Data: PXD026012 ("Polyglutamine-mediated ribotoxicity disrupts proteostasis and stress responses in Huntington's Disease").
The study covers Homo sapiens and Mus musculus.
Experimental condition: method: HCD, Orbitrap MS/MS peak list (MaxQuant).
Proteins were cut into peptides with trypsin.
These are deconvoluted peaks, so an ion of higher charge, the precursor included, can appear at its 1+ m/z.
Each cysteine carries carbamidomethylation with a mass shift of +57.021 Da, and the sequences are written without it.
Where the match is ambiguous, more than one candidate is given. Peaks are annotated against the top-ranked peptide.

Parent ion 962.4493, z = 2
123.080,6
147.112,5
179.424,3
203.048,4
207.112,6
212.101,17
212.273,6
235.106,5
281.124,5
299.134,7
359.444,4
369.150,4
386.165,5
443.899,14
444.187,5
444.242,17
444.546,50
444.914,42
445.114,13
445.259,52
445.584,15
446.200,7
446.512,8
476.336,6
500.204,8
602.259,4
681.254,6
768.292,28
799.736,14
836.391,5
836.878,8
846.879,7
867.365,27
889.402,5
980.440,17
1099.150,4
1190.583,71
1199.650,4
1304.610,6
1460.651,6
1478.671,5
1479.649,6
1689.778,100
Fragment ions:
147.112	y1
207.112	a2
212.101	int(PN)
235.106	b2
281.124	int(SPN-18)
299.134	int(SPN)
386.165	int(SPNS)
446.200	b4
500.204	int(PNSSN)
602.259	b6-18
681.254	y5
768.292	y6
836.391	y15-18(2+)
836.878	y15-17(2+)
867.365	y7
980.440	y8
1190.583	y10
1304.610	y11
1460.651	b14
1478.671	y13
1689.778	y15
Call: FSPNSSNPIIVSCGW[+15.9949]DK
Confidence: 0.70